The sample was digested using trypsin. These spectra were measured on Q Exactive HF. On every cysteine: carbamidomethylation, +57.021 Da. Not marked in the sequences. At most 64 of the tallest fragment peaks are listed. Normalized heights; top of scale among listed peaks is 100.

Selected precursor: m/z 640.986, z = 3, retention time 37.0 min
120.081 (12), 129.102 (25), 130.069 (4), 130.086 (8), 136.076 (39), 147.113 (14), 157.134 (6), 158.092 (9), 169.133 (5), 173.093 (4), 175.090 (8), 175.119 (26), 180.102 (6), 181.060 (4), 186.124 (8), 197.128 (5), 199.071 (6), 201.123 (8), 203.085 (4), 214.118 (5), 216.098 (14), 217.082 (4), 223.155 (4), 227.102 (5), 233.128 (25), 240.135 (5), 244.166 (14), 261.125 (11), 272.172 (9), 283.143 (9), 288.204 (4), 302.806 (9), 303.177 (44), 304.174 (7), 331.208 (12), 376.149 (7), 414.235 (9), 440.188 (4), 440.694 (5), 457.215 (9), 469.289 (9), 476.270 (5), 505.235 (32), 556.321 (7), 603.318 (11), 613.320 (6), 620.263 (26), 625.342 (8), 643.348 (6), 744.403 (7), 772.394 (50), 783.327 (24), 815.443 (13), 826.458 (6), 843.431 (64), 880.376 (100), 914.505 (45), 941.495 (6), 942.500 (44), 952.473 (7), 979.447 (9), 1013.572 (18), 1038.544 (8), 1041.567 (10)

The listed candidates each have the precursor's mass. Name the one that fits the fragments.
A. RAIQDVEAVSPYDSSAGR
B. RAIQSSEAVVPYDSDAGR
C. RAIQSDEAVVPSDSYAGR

B, sequence RAIQSSEAVVPYDSDAGR. Ion types: b and y; matched: 3 for A, 15 for B and 4 for C.

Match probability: 0.99
Marked peaks: {"Imm-Y": 136.076, "y1-17": 158.092, "int VP-28": 169.133, "y1": 175.119, "int VP": 197.128, "int SE-18": 199.071, "int QS": 216.098, "int SE": 217.082, "int PY-28": 233.128, "int PY": 261.125, "y3": 303.177, "int PYD": 376.149, "y8^2": 440.694, "b4": 469.289, "y5": 505.235, "b5": 556.321, "y6": 620.263, "b6-18": 625.342, "b6": 643.348, "a7": 744.403, "b7": 772.394, "y7": 783.327, "b8": 843.431, "y8": 880.376, "a9": 914.505, "b9": 942.500, "y9": 979.447, "a10": 1013.572, "b10": 1041.567}